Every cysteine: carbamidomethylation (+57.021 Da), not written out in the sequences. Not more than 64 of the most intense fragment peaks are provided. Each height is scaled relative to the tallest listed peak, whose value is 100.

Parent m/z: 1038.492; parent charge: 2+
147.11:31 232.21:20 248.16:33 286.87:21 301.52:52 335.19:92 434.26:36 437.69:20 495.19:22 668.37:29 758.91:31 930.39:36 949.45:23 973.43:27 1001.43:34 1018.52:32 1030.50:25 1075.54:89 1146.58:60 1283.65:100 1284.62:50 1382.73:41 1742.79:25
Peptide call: EADGGTYVHAGPEVCVVSTK (prob. 90%)
Formula: C88H138N24O32S
Monoisotopic mass: 2074.9630 Da
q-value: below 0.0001
Organism: Streptomyces peucetius
Precursor neutral mass: 2074.969 Da
Residues the ladder does not order: E1-Y7, P12-V16
Peak assignments: 1283.65: y12 | 335.19: y3 | 1075.54: y10 | 1146.58: y11 | 1382.73: y13 | 930.39: b9 | 434.26: y4 | 1001.43: b10 | 248.16: y2 | 1018.52: y9 | 147.11: y1

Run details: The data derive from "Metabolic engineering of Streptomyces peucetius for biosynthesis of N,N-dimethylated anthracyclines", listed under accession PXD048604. The sample is from Streptomyces peucetius subsp. caesius. Enzymatic digestion was performed using trypsin. Spectra were acquired by HCD fragmentation; the instrument was Q Exactive HF.